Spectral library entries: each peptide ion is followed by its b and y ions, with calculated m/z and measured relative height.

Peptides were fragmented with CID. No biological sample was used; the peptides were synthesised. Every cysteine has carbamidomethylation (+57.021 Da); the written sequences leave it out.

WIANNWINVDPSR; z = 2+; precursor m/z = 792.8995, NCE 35
262.15 : 1.0 [y_2]
300.17 : 8.0 [b_2]
344.17 : 1.0 [y_6++]
359.20 : 100.0 [y_3]
371.21 : 6.0 [b_3]
400.72 : 1.0 [y_7++]
474.23 : 80.0 [y_4]
485.25 : 3.0 [b_4]
493.76 : 1.0 [y_8++]
550.78 : 1.0 [y_9++]
573.30 : 14.0 [y_5]
599.29 : 13.0 [b_5]
607.80 : 2.0 [y_10++]
643.32 : 17.0 [y_11++]
687.34 : 87.0 [y_6]
699.86 : 5.0 [y_12++]
785.37 : 6.0 [b_6]
800.43 : 38.0 [y_7]
898.46 : 15.0 [b_7]
986.51 : 29.0 [y_8]
1012.50 : 4.0 [b_8]
1100.55 : 16.0 [y_9]
1111.57 : 30.0 [b_9]
1214.59 : 23.0 [y_10]
1226.60 : 58.0 [b_10]
1285.63 : 71.0 [y_11]
1398.71 : 2.0 [y_12]
1410.68 : 5.0 [b_12]

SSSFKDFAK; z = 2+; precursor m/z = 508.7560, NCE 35
147.11 : 5.0 [y_1]
175.07 : 7.0 [b_2]
218.15 : 5.0 [y_2]
262.10 : 1.0 [b_3]
365.22 : 100.0 [y_3]
378.21 : 4.0 [y_6++]
409.17 : 3.0 [b_4]
421.72 : 77.0 [y_7++]
465.24 : 24.0 [y_8++]
480.25 : 22.0 [y_4]
537.27 : 7.0 [b_5]
608.34 : 19.0 [y_5]
652.29 : 96.0 [b_6]
755.41 : 25.0 [y_6]
799.36 : 7.0 [b_7]
842.44 : 30.0 [y_7]
870.40 : 31.0 [b_8]

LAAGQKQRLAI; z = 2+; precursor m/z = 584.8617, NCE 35
185.13 : 8.3 [b_2]
313.19 : 13.9 [b_4]
427.25 : 47.2 [b_8++]
428.77 : 5.6 [y_7++]
441.25 : 8.3 [b_5]
457.28 : 11.1 [y_8++]
472.32 : 30.6 [y_4]
483.80 : 36.1 [b_9++]
492.80 : 55.6 [y_9++]
519.31 : 88.9 [b_10++]
528.32 : 100.0 [y_10++]
569.34 : 27.8 [b_6]
600.38 : 22.2 [y_5]
697.40 : 11.1 [b_7]
728.48 : 22.2 [y_6]
853.50 : 13.9 [b_8]
856.54 : 5.6 [y_7]
913.56 : 11.1 [y_8]
966.58 : 2.8 [b_9]
984.59 : 8.3 [y_9]

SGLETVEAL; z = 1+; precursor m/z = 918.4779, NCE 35
387.19 : 3.0 [b_4]
488.24 : 5.0 [b_5]
532.30 : 4.0 [y_5]
587.30 : 29.0 [b_6]
661.34 : 2.0 [y_6]
716.35 : 37.0 [b_7]
774.42 : 2.0 [y_7]
787.38 : 100.0 [b_8]
831.45 : 2.0 [y_8]

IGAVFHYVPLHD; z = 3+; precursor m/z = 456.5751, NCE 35
171.11 : 3.0 [b_2]
242.15 : 3.0 [b_3]
271.10 : 1.0 [y_2]
313.18 : 2.0 [b_6++]
341.22 : 2.0 [b_4]
372.19 : 2.0 [y_6++]
384.19 : 2.0 [y_3]
394.71 : 2.0 [b_7++]
440.72 : 4.0 [y_7++]
444.24 : 3.0 [b_8++]
481.24 : 6.0 [y_4]
488.29 : 2.0 [b_5]
514.25 : 9.0 [y_8++]
549.31 : 1.0 [b_10++]
563.79 : 6.0 [y_9++]
580.31 : 3.0 [y_5]
599.31 : 43.0 [y_10++]
627.82 : 100.0 [y_11++]
743.37 : 2.0 [y_6]

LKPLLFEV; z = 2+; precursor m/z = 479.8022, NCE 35
242.19 : 40.0 [b_2]
247.13 : 5.0 [y_2]
394.20 : 11.0 [y_3]
421.26 : 18.0 [b_7++]
423.26 : 2.0 [y_7++]
452.32 : 8.0 [b_4]
507.28 : 5.0 [y_4]
565.41 : 11.0 [b_5]
712.48 : 13.0 [b_6]
717.42 : 100.0 [y_6]
841.52 : 17.0 [b_7]
845.51 : 1.0 [y_7]

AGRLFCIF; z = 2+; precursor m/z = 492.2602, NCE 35
166.09 : 22.0 [y_1]
279.17 : 13.0 [y_2]
285.17 : 2.0 [b_3]
353.18 : 14.0 [b_6++]
398.25 : 5.0 [b_4]
409.72 : 100.0 [b_7++]
428.23 : 2.0 [y_6++]
439.20 : 14.0 [y_3]
545.32 : 18.0 [b_5]
586.27 : 3.0 [y_4]
699.35 : 2.0 [y_5]
705.35 : 25.0 [b_6]
818.43 : 59.0 [b_7]

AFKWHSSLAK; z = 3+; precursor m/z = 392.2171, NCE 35
147.11 : 9.1 [y_1]
218.15 : 3.0 [y_2]
219.11 : 21.2 [b_2]
321.68 : 45.5 [y_6++]
331.23 : 6.1 [y_3]
335.68 : 30.3 [b_5++]
379.19 : 27.3 [b_6++]
414.72 : 30.3 [y_7++]
418.27 : 21.2 [y_4]
422.71 : 3.0 [b_7++]
478.77 : 100.0 [y_8++]
479.25 : 75.8 [b_8++]
505.30 : 90.9 [y_5]
514.77 : 30.3 [b_9++]
552.30 : 45.5 [y_9++]
642.36 : 9.1 [y_6]
670.35 : 3.0 [b_5]
828.44 : 12.1 [y_7]

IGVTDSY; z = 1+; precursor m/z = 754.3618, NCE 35
269.11 : 8.0 [y_2]
270.18 : 7.0 [b_3]
371.23 : 16.0 [b_4]
384.14 : 2.0 [y_3]
485.19 : 34.0 [y_4]
486.26 : 29.0 [b_5]
573.29 : 100.0 [b_6]
584.26 : 17.0 [y_5]

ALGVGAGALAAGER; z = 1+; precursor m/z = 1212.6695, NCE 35
361.18 : 4.0 [y_3]
398.24 : 4.0 [b_5]
432.22 : 16.0 [y_4]
469.28 : 8.0 [b_6]
503.26 : 21.0 [y_5]
526.30 : 8.0 [b_7]
597.34 : 24.0 [b_8]
616.34 : 16.0 [y_6]
687.38 : 18.0 [y_7]
710.42 : 23.0 [b_9]
744.40 : 31.0 [y_8]
781.46 : 24.0 [b_10]
815.44 : 27.0 [y_9]
852.49 : 13.0 [b_11]
872.46 : 41.0 [y_10]
909.52 : 5.0 [b_12]
971.53 : 33.0 [y_11]
1028.55 : 100.0 [y_12]
1038.56 : 24.0 [b_13]
1141.63 : 16.0 [y_13]

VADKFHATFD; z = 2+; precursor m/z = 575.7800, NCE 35
171.11 : 4.0 [b_2]
281.11 : 47.0 [y_2]
286.14 : 10.0 [b_3]
349.68 : 1.0 [b_6++]
369.17 : 1.0 [y_6++]
382.16 : 11.0 [y_3]
385.20 : 5.0 [b_7++]
414.23 : 10.0 [b_4]
433.21 : 10.0 [y_7++]
435.73 : 35.0 [b_8++]
453.20 : 20.0 [y_4]
490.73 : 50.0 [y_8++]
509.26 : 100.0 [b_9++]
526.25 : 40.0 [y_9++]
561.30 : 28.0 [b_5]
590.26 : 15.0 [y_5]
698.36 : 60.0 [b_6]
737.33 : 23.0 [y_6]
769.40 : 52.0 [b_7]
865.42 : 15.0 [y_7]
870.45 : 55.0 [b_8]
980.45 : 41.0 [y_8]
1017.52 : 2.0 [b_9]
1051.48 : 7.0 [y_9]

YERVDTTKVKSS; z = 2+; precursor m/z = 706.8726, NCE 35
321.18 : 9.0 [y_3]
420.25 : 6.0 [y_4]
449.21 : 2.0 [b_3]
497.25 : 6.0 [b_8++]
546.79 : 49.0 [b_9++]
548.34 : 5.0 [y_5]
560.82 : 9.0 [y_10++]
610.84 : 100.0 [b_10++]
649.39 : 3.0 [y_6]
654.35 : 32.0 [b_11++]
663.31 : 35.0 [b_5]
750.44 : 14.0 [y_7]
764.36 : 3.0 [b_6]
865.46 : 12.0 [y_8]
964.53 : 2.0 [y_9]
993.50 : 39.0 [b_8]
1092.57 : 28.0 [b_9]